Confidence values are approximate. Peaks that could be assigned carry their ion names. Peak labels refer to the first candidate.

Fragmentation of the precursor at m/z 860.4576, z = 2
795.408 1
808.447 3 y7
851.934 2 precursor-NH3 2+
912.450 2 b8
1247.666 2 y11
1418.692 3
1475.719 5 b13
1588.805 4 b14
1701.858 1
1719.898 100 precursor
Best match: C[Carbamidomethyl]IAKPENVPETVHLL, probability 0.90
Monoisotopic mass: 1718.9025 Da; Precursor mass error: -1.1 ppm; Share of listed intensity explained: 96%; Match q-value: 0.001; Specificity: one end was not made by the enzyme

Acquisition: Species sampled: Periconia digitata. The sample: strain: Y3 (CNCM I-4278); material: mycelium. Cleaved with trypsin. Note that the instrument was timsTOF Pro.